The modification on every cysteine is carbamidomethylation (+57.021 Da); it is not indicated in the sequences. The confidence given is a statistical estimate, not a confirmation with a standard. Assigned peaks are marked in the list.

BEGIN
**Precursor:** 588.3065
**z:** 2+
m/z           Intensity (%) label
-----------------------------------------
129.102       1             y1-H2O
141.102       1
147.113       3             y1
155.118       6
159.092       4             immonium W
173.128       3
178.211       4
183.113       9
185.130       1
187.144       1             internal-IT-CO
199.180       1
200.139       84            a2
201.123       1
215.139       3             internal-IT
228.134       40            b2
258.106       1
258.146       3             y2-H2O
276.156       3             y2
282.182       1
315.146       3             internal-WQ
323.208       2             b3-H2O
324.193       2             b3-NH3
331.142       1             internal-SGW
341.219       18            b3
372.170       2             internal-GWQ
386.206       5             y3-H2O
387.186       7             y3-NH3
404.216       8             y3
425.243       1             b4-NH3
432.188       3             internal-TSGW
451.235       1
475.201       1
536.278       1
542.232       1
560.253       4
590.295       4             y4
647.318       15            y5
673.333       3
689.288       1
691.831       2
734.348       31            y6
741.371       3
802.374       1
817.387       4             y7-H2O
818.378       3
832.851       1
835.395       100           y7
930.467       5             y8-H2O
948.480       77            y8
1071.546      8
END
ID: NLITSGWQEK [0.99]
Mods: none; Formula: C52H82N14O17; Theoretical neutral mass: 1174.5982 Da; Precursor error: +0.2 ppm; Explained intensity: 88%; Backbone bonds with an ion: 8 of 9; Taxon: Trichoplusia ni

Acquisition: The study covers Spodoptera frugiperda and Trichoplusia ni. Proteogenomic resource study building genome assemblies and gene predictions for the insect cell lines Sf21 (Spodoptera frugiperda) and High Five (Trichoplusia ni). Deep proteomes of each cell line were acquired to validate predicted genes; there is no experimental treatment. Recorded for this sample: strain: High Five; material: cells; extract: tryptic peptides, high pH reversed-phase prefractionated; method: MaxQuant Andromeda peak list, HCD FTMS. The proteins were cleaved with trypsin. Processing: isotope clusters collapsed and converted to charge 1; other peaks left as measured.